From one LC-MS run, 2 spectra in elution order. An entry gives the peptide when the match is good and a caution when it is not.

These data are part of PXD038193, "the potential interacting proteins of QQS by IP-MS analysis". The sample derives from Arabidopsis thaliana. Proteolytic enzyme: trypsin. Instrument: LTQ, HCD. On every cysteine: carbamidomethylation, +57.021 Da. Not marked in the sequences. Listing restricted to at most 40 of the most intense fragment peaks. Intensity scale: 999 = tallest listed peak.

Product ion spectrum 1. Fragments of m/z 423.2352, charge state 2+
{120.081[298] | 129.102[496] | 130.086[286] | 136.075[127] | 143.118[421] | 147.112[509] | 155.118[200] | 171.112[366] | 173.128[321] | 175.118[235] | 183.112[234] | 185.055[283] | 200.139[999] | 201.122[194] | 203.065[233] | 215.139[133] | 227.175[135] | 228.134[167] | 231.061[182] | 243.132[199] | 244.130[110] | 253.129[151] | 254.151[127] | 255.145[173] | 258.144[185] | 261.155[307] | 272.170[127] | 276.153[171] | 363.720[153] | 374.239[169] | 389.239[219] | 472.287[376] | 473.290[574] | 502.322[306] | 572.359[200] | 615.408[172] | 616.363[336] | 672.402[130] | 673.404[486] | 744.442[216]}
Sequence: DDLILEK
Confidence: 0.60
Also possible: DDILLEK (0.30)
Leucine and isoleucine cannot be told apart here.
Fragment matches (best match):
{120.081[298] = ? | 129.102[496] = y1-H2O+ | 130.086[286] = y1-NH3+ | 136.075[127] = ? | 143.118[421] = ? | 147.112[509] = y1+ | 155.118[200] = ? | 171.112[366] = ? | 173.128[321] = ? | 175.118[235] = ? | 183.112[234] = ? | 185.055[283] = ? | 200.139[999] = ? | 201.122[194] = ? | 203.065[233] = a2+ | 215.139[133] = ? | 227.175[135] = ? | 228.134[167] = ? | 231.061[182] = b2+ | 243.132[199] = ? | 244.130[110] = ? | 253.129[151] = ? | 254.151[127] = ? | 255.145[173] = ? | 258.144[185] = y2-H2O+ | 261.155[307] = ? | 272.170[127] = ? | 276.153[171] = y2+ | 363.720[153] = ? | 374.239[169] = ? | 389.239[219] = y3+ | 472.287[376] = ? | 473.290[574] = ? | 502.322[306] = y4+ | 572.359[200] = ? | 615.408[172] = y5+ | 616.363[336] = ? | 672.402[130] = ? | 673.404[486] = ? | 744.442[216] = ?}

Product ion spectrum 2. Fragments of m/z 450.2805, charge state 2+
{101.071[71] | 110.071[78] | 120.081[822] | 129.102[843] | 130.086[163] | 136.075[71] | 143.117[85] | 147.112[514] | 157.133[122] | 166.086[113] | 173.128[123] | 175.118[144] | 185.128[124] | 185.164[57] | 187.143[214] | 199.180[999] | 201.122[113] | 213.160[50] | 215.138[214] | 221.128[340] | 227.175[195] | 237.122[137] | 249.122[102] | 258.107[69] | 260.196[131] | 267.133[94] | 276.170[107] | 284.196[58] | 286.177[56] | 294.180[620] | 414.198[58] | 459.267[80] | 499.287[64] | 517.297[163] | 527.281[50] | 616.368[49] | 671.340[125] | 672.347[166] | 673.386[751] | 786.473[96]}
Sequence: LIGVGAELK
Confidence: 0.95
Fragment matches:
{101.071[71] = ? | 110.071[78] = ? | 120.081[822] = ? | 129.102[843] = y1-H2O+ | 130.086[163] = y1-NH3+ | 136.075[71] = ? | 143.117[85] = ? | 147.112[514] = y1+ | 157.133[122] = ? | 166.086[113] = ? | 173.128[123] = ? | 175.118[144] = ? | 185.128[124] = ? | 185.164[57] = ? | 187.143[214] = ? | 199.180[999] = a2+ | 201.122[113] = ? | 213.160[50] = ? | 215.138[214] = ? | 221.128[340] = ? | 227.175[195] = b2+ | 237.122[137] = ? | 249.122[102] = ? | 258.107[69] = int GAE | 260.196[131] = y2+ | 267.133[94] = ? | 276.170[107] = ? | 284.196[58] = b3+ | 286.177[56] = ? | 294.180[620] = ? | 414.198[58] = ? | 459.267[80] = ? | 499.287[64] = y5-H2O+ | 517.297[163] = y5+ | 527.281[50] = ? | 616.368[49] = y6+ | 671.340[125] = ? | 672.347[166] = ? | 673.386[751] = y7+ | 786.473[96] = y8+}